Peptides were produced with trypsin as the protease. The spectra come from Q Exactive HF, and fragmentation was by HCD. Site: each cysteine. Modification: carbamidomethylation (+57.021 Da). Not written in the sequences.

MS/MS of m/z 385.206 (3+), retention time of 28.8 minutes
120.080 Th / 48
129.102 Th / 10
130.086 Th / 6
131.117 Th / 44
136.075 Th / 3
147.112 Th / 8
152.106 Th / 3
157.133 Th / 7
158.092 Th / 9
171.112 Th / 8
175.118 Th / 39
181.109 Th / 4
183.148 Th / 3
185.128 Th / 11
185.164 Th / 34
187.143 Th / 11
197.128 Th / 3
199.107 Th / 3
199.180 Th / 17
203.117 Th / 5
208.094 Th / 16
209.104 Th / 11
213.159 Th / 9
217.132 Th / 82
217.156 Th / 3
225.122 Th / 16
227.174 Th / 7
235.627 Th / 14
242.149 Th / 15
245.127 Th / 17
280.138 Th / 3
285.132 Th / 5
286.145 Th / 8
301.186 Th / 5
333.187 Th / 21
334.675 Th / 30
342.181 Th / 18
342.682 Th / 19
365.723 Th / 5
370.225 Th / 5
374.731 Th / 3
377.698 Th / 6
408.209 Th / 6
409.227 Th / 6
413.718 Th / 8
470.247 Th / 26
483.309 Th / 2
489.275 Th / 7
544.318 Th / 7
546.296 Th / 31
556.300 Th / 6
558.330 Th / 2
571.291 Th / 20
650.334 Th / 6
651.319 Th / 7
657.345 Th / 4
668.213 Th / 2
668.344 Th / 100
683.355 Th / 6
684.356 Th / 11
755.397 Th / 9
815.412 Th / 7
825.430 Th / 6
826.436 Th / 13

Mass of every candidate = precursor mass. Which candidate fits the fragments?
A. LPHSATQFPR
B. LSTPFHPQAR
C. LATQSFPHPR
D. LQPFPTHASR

Select D (LQPFPTHASR). Per candidate, the matched b and y ions number 1 for A, 5 for B, 3 for C and 10 for D.

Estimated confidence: 99%
Peak labels: imm. F 120.080, y1-NH3 158.092, internal PT-CO 171.112, y1 175.118, internal HA-CO 181.109, internal PT 199.107, internal HA 209.104, internal PF-CO 217.132, b2-NH3 225.122, y4^2+ 235.627, b2 242.149, internal PF 245.127, y3 333.187, y6^2+ 334.675, internal PFP 342.181, y7^2+ 408.209, y4 470.247, y5 571.291, y6-H2O 650.334, y6-NH3 651.319, y6 668.344, y7 815.412